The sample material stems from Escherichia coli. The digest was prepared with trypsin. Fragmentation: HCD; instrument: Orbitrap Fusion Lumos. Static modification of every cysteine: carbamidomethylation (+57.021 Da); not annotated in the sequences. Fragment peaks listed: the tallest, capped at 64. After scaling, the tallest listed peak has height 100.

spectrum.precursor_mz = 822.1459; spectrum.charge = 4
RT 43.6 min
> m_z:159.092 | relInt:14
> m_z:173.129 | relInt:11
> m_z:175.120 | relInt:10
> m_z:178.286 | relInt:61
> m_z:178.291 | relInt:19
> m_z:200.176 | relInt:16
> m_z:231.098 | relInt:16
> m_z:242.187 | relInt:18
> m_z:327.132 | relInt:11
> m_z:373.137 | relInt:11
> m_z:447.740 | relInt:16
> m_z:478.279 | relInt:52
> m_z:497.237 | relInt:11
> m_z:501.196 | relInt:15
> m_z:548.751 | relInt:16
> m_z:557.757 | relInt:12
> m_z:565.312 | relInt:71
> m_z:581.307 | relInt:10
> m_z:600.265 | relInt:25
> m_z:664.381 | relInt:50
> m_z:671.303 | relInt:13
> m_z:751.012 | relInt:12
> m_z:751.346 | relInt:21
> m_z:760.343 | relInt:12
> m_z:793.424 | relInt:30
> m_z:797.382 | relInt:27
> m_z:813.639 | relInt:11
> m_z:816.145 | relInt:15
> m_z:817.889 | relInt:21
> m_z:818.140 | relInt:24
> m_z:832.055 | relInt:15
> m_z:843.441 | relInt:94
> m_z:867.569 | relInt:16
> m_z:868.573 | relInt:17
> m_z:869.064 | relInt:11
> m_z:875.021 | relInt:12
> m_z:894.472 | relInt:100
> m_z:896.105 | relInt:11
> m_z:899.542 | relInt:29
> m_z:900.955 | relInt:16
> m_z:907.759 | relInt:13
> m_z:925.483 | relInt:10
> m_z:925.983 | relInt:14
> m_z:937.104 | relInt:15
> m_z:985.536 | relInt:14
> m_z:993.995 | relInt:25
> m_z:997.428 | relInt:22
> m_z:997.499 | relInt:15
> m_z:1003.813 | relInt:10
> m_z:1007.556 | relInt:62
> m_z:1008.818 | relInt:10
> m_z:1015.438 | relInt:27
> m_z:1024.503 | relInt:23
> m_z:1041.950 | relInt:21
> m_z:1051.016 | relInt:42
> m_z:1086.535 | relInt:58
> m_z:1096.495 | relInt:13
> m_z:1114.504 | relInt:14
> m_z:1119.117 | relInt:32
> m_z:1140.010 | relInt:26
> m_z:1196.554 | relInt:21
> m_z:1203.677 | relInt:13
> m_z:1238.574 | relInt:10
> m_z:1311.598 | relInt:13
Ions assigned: none
Sequence: none found